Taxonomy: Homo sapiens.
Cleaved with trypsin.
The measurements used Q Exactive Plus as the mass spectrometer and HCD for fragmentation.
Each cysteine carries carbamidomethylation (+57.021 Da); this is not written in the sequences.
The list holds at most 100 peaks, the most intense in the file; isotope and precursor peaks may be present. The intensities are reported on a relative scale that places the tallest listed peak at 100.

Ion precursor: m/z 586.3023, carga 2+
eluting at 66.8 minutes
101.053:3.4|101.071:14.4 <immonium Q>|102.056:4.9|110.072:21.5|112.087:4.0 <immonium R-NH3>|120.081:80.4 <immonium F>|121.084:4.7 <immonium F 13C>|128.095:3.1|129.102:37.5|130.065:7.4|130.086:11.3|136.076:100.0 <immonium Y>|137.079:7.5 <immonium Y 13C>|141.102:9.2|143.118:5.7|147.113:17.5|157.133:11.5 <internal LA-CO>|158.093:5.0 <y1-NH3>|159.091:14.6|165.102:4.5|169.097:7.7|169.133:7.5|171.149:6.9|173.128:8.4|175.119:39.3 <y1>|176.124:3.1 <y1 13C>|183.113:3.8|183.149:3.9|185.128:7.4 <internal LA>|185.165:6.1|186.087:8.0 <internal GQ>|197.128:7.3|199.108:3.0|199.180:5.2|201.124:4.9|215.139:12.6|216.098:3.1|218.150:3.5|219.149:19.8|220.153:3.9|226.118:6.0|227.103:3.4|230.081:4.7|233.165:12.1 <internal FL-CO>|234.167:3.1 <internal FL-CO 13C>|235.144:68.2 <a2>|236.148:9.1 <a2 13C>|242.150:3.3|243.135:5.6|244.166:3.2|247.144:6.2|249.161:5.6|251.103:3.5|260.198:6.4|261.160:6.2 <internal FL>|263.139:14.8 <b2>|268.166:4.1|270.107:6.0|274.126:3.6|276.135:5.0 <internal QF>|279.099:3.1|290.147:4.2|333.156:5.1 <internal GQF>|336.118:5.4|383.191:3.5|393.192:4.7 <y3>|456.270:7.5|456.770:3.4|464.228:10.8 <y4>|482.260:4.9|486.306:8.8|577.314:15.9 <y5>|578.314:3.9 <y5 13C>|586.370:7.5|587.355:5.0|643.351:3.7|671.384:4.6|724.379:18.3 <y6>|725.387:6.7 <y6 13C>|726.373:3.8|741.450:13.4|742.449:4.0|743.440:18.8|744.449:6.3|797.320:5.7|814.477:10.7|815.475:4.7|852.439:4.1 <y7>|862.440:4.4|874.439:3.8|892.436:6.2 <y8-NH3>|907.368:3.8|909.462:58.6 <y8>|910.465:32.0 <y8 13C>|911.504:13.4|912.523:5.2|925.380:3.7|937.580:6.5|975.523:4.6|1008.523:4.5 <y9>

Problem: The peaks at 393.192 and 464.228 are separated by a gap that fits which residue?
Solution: A residue mass of 71.037, that of alanine (A), matches the observed gap of 71.036.

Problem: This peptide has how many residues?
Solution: Number of residues: 10.

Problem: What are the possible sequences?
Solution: {"YVGQFLASMR": "very strong"}

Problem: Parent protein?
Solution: Zinc finger ZZ-type and EF-hand domain-containing protein 1 (ZZEF1, O43149), residues 997 to 1006.